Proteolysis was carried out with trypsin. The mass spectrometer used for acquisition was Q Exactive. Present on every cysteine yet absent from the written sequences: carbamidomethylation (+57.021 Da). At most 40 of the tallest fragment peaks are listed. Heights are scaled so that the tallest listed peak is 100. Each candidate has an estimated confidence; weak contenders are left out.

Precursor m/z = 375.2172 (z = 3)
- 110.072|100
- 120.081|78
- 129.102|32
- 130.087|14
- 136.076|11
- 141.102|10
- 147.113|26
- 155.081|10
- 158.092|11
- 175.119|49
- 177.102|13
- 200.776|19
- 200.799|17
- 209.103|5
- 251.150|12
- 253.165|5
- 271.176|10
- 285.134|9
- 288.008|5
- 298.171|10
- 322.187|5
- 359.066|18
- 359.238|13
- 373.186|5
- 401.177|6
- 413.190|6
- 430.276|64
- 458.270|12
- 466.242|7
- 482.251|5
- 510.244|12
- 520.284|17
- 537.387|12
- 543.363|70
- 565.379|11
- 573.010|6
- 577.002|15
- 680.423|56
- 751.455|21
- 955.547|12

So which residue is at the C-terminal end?
Arginine (R).

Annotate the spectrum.
110.072  imm. H
120.081  imm. F
141.102  a2
155.081  int PG
158.092  y1-NH3
175.119  y1
209.103  int AH
251.150  int HL
271.176  y2-NH3
322.187  int AHL
359.238  y3
373.186  b4
413.190  int GFAH
430.276  y4
510.244  int PGFAH
543.363  y5
680.423  y6
751.455  y7
955.547  y9

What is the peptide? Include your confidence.
APGFAHLAALR (secure, 99%)

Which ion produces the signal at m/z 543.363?
At m/z 543.363 the ion is y5, which denotes the last 5 residues (LAALR), charge 1+.